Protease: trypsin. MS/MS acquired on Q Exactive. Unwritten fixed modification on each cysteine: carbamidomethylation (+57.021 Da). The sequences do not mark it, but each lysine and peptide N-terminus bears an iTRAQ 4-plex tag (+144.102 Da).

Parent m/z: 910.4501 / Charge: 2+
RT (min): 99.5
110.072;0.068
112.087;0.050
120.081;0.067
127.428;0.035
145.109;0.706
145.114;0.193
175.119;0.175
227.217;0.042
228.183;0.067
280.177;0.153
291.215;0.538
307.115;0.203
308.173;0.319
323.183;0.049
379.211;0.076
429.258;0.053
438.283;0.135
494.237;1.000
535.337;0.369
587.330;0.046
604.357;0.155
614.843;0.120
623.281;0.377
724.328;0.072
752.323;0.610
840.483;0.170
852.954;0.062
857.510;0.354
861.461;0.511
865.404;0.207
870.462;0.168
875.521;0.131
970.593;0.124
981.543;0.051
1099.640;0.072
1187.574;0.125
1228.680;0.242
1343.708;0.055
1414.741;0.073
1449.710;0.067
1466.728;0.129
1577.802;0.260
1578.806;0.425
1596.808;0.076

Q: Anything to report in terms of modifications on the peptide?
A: Yes (phosphorylation on S9).

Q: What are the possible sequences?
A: YADEEIPRS(+79.97)PFK
Reliability: 99%
Also possible: none

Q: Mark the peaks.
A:
- 291.215: y_1
- 438.283: y_2
- 535.337: y_3
- 308.173: b_1
- 379.211: b_2
- 494.237: b_3
- 623.281: b_4
- 752.323: b_5
- 865.404: b_6
- 604.357: y_4-H3PO4
- 857.510: y_6-H3PO4
- 429.258: y_6-H3PO4++
- 970.593: y_7-H3PO4
- 1099.640: y_8-H3PO4
- 1228.680: y_9-H3PO4
- 614.843: y_9-H3PO4++
- 1343.708: y_10-H3PO4
- 1414.741: y_11-H3PO4
- 1187.574: b_9-H3PO4
- 280.177: a_1
- 724.328: a_5
- 861.461: precursor-H3PO4++
- 112.087: immonium R-NH3
- 120.081: immonium F
- 145.109: whole tag